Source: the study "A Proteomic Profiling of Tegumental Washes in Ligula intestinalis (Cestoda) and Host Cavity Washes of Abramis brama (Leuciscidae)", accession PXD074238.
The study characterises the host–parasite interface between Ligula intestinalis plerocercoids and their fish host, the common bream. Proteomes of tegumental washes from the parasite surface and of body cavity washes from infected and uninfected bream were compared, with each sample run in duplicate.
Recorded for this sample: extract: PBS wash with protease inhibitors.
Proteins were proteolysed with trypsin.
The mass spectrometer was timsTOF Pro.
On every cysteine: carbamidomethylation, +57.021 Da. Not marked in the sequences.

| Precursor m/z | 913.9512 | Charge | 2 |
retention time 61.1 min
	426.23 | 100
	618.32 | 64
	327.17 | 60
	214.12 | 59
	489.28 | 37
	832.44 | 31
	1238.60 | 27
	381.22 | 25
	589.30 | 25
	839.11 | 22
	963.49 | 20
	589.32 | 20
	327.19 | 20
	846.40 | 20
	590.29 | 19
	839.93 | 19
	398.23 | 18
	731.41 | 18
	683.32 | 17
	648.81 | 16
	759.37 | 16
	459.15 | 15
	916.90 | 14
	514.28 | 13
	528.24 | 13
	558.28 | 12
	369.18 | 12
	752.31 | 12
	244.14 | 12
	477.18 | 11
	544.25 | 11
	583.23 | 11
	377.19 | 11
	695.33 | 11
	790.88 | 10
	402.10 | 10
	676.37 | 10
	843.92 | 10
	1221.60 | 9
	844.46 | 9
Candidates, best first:
1. (ac)-AVNVYSTSMTIENLSR (confidence 99%)
Elemental formula: C77H127N21O28S
Share of listed intensity explained: 56%
Bonds covered: 8 of 15
Measured neutral mass: 1825.888 Da
Fragment ions: 214.12 -> int VN, 244.14 -> y2-H2O, 327.17 -> b3, 426.23 -> b4, 489.28 -> y4, 589.30 -> b5, 618.32 -> y5, 731.41 -> y6, 759.37 -> b7-H2O, 832.44 -> y7, 846.40 -> b8-H2O, 963.49 -> y8, 1238.60 -> y11